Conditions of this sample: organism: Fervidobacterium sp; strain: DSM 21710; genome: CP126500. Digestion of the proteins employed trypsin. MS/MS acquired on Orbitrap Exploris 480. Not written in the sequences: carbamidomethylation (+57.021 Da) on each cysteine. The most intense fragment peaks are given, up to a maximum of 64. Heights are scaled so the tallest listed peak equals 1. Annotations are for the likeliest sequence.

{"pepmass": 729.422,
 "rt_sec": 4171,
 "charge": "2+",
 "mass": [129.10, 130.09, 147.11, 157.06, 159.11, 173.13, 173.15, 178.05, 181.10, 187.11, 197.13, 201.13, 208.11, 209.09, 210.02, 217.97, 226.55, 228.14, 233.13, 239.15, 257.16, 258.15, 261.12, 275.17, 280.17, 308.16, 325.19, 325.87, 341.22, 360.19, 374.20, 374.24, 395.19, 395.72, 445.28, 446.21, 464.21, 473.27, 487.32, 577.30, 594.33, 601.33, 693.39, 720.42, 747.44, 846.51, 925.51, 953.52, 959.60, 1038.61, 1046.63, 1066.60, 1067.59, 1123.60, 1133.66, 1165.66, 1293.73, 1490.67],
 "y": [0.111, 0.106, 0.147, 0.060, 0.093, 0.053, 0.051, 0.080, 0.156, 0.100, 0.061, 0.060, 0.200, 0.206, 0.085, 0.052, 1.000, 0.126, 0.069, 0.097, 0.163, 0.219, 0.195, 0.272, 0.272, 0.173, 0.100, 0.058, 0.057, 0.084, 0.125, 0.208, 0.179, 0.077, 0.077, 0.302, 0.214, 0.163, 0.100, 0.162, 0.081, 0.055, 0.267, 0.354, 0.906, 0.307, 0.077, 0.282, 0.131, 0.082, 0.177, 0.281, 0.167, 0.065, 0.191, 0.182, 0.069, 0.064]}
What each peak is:
147.11 → y1
275.17 → y2
374.24 → y3
487.32 → y4
747.44 → y6
846.51 → y7
959.60 → y8
1046.63 → y9
1133.66 → y10
325.19 → b3
129.10 → y1-H2O
130.09 → y1-NH3
257.16 → y2-H2O
258.15 → y2-NH3
208.11 → b2-H2O
209.09 → b2-NH3
308.16 → b3-NH3
395.19 → b4-NH3
594.33 → b6-H2O
693.39 → b7-H2O
953.52 → b9-H2O
1066.60 → b10-H2O
1067.59 → b10-NH3
1165.66 → b11-H2O
1293.73 → b12-H2O
720.42 → p-H2O(2+)
159.11 → internal-VS-CO
173.13 → internal-SI-CO
187.11 → internal-VS
197.13 → internal-PV
201.13 → internal-SI
228.14 → internal-VQ
233.13 → internal-PY-CO
261.12 → internal-PY
341.22 → internal-IVQ
360.19 → internal-VPY
473.27 → internal-IVPY
Best match: QPVSSIVPYIVQK
Conf.: confident
PTMs: none
Intensity explained: 67%
Bond coverage: 9 of 12
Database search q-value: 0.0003